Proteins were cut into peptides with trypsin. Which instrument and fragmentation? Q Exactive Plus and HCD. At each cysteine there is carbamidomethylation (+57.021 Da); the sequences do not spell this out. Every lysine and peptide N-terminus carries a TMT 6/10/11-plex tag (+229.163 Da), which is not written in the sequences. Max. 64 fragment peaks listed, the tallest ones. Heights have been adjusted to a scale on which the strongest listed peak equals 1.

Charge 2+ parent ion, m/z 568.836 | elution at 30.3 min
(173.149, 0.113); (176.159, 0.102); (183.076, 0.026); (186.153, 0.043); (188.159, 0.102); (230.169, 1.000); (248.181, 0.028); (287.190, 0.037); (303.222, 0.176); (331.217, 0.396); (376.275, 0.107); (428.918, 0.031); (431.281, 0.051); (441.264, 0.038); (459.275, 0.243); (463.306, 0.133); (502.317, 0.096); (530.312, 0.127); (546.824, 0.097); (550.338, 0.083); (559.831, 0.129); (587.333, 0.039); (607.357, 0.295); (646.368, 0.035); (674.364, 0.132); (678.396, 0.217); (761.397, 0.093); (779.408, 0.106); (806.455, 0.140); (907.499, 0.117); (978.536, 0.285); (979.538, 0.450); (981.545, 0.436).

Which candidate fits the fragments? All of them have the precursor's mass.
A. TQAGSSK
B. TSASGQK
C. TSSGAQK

A.

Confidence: 99%
Assigned peaks:
m/z 230.169: whole tag
m/z 303.222: a1
m/z 331.217: b1
m/z 376.275: y1
m/z 431.281: a2
m/z 441.264: b2-H2O
m/z 459.275: b2
m/z 463.306: y2
m/z 502.317: a3
m/z 530.312: b3
m/z 550.338: y3
m/z 559.831: precursor-H2O 2+
m/z 587.333: b4
m/z 607.357: y4
m/z 646.368: a5
m/z 674.364: b5
m/z 678.396: y5
m/z 761.397: b6
m/z 806.455: y6